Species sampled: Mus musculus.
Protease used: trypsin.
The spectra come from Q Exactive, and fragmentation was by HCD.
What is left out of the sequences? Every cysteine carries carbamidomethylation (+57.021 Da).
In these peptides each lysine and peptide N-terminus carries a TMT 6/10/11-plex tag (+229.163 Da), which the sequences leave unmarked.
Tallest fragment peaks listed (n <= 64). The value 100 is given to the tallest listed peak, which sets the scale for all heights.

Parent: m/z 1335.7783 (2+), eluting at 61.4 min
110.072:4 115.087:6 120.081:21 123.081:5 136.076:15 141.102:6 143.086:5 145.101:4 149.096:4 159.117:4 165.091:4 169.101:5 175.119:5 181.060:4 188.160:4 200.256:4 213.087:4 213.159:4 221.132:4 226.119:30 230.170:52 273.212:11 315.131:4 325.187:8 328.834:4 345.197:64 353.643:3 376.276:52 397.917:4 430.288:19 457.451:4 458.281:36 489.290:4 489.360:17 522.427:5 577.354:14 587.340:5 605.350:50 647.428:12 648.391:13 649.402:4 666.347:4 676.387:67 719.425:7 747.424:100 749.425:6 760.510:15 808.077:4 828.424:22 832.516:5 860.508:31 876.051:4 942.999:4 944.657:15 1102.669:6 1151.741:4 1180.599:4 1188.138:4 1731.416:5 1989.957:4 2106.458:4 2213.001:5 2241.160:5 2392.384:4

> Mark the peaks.
y1 +K = 376.276 | y2 +I = 489.360 | y4 +GT = 647.428 | y5 +L = 760.510 | y8 +IND = 1102.669 | b1 +D = 345.197 | b2 +L = 458.281 | b3 +F = 605.350 | b4 +A = 676.387 | b5 +A = 747.424 | b6 +L = 860.508 | b3-H2O = 587.340 | a2 = 430.288 | a3 = 577.354 | a4 = 648.391 | a5 = 719.425 | a6 = 832.516 | internal PQ = 226.119 | internal PQV = 325.187 | imm. F = 120.081 | cleaved tag = 230.170

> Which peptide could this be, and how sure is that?
DLFAALPQVVAVDINDLGTIK (0.99)